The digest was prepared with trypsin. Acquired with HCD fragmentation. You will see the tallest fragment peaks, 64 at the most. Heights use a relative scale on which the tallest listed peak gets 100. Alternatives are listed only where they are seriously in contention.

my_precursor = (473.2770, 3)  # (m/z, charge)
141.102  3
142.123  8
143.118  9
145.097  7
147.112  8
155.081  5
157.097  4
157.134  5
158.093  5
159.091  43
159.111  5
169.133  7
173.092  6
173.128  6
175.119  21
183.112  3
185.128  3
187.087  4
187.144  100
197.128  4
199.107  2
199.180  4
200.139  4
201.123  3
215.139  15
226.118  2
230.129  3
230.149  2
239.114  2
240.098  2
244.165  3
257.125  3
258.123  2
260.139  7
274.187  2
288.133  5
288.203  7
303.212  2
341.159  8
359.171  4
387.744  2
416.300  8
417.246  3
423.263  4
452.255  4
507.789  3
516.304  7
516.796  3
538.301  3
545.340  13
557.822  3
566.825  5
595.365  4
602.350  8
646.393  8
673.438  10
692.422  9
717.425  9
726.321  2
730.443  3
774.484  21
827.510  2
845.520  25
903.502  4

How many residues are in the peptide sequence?
Residue count: 12.

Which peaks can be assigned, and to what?
145.097 [internal-AT-CO], 147.112 [y1], 155.081 [internal-AT-H2O], 157.134 [internal-LA-CO], 159.091 [imm W], 173.092 [internal-AT], 185.128 [internal-LA], 187.144 [a2], 197.128 [b2-H2O], 200.139 [y3-NH3^2+], 215.139 [b2], 230.129 [internal-WA-CO], 230.149 [internal-TK], 258.123 [internal-WA], 260.139 [internal-TW-CO], 288.133 [internal-TW], 303.212 [y2], 341.159 [internal-ATW-H2O], 359.171 [internal-ATW], 387.744 [y6^2+], 416.300 [y3], 423.263 [y7^2+], 507.789 [y8-NH3^2+], 516.304 [y8^2+], 545.340 [y4], 557.822 [y9-H2O^2+], 566.825 [y9^2+], 602.350 [y10^2+], 673.438 [y5], 774.484 [y6], 827.510 [y7-H2O], 845.520 [y7]

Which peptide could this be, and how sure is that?
TLATWATKELRK, probability 0.99